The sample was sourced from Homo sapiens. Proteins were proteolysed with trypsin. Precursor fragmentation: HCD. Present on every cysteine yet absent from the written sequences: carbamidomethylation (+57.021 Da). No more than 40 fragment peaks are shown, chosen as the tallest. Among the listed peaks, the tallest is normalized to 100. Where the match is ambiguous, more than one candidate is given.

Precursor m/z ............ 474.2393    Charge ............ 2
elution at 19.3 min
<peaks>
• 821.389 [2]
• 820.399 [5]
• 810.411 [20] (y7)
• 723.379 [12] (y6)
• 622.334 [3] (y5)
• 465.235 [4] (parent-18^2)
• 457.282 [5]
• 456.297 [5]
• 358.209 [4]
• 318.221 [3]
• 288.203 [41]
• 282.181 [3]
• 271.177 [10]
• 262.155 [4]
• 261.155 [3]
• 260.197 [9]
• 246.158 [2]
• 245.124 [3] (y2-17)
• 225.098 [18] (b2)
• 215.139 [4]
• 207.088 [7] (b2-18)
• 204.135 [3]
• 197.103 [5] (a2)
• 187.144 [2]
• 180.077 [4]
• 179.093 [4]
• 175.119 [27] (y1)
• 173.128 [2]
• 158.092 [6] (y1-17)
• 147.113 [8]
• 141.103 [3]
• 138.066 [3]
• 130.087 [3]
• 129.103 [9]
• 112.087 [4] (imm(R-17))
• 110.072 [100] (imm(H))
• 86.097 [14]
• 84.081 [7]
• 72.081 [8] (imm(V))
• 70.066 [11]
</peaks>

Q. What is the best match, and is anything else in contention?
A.
1) HSTNFVSR (confidence 99%)

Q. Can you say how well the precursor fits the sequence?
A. m/z (calc) = 474.2383; error = +2.1 ppm.

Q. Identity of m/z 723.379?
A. m/z 723.379 is y6: the last 6 residues (TNFVSR), charge 1+.

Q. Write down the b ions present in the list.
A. b2.

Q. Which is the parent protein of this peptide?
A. Kelch-like protein 14 (KLHL14, Q9P2G3), residues 389 to 396.